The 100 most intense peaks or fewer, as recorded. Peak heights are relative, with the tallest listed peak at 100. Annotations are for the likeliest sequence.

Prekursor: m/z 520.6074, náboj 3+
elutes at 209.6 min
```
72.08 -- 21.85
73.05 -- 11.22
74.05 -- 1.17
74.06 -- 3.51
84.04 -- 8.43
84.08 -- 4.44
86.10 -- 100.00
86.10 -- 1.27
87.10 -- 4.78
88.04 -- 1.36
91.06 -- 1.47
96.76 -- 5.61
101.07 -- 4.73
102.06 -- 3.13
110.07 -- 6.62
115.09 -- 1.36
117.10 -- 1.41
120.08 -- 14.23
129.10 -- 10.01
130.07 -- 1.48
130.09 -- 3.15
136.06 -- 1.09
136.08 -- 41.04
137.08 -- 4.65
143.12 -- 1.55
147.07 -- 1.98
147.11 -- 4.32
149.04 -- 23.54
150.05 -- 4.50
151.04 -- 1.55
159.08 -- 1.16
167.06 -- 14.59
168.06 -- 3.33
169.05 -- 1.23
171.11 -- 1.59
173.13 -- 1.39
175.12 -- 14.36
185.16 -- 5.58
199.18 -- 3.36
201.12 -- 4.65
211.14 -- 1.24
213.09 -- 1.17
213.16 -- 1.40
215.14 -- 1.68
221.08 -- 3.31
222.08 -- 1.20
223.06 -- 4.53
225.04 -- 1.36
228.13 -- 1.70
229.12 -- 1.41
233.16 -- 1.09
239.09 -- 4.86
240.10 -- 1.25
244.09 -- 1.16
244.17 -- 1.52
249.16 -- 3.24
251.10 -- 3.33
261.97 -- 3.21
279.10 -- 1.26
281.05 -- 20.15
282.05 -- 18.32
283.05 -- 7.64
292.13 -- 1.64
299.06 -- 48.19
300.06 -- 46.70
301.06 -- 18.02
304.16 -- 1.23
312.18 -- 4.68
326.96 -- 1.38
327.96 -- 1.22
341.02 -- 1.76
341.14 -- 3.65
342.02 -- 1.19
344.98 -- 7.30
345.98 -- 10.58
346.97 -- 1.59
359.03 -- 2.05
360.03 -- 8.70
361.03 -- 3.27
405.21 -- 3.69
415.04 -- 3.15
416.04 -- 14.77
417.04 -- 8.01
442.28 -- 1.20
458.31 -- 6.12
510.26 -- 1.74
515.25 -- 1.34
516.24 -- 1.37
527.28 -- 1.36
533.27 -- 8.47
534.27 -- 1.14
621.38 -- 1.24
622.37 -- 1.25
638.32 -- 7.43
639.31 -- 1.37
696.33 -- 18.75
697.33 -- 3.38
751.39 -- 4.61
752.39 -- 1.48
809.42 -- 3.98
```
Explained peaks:
ion	m/z
immonium V	72.08
immonium T	74.06
immonium E-H2O	84.04
immonium L/I	86.10
immonium L/I iso1	87.10
immonium D	88.04
immonium Q	101.07
immonium E	102.06
immonium Y	136.08
immonium Y iso1	137.08
y1+	175.12
y2+	304.16
PDQ internal	341.14
y3+	405.21
b5+	510.26
y4-H2O+	515.25
y4-NH3+	516.24
y4+	533.27
y4+ iso1	534.27
b6+	638.32
y5+	696.33
y5+ iso1	697.33
b7+	751.39
b7+ iso1	752.39
y6+	809.42
Putative peptide: VPTPDQILYQTER
Probability correct: 99%
Precursor error: +0.8 ppm
Source protein: Malectin domain-containing protein (TRIADDRAFT_4592, B3SAN5)

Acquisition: The sample was obtained from Trichoplax sp. H2. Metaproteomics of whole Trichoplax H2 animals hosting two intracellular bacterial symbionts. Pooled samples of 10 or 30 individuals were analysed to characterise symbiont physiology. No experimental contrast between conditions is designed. The sample: material: whole animals. The proteins had been digested by trypsin. MS/MS on Q Exactive, fragmentation by HCD.